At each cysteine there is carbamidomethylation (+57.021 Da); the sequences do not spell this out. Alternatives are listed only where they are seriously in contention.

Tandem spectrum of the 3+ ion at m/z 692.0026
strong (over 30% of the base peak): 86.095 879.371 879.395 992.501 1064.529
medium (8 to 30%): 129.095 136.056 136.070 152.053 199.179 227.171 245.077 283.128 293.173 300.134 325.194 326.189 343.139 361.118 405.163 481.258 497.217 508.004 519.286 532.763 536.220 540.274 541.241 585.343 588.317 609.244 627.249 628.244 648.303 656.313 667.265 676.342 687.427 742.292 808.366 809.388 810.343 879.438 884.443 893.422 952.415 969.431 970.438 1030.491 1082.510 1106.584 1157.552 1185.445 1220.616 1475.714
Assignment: EQGNESPLNIIACENMVR
Est. probability: 90%
Modifications: only the fixed ones
Precursor mass error: +11.6 ppm
Explained intensity: 20%
Bonds covered: 5 of 17
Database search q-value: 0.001
Protein: Mannitol-1-phosphate 5-dehydrogenase (mtlD, Q8XDG9)
Precursor neutral mass: 2072.986 Da
Order not shown by the fragments: E1-P7, L8-N9, A12-C13, E14-R18
Peak assignments:
m/z 86.095: imm(L/I)
m/z 627.249: b6-H2O+
m/z 648.303: y5+
m/z 742.292: b7+
m/z 879.371: y7+
m/z 952.415: b9-NH3+
m/z 969.431: b9+
m/z 1082.510: b10+

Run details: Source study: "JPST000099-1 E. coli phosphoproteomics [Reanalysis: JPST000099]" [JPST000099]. The sample comes from Escherichia coli. Conditions of this sample: extract: phosphopeptide enrichment. Proteolysis was carried out with trypsin. What were the spectra measured on? TripleTOF 5600.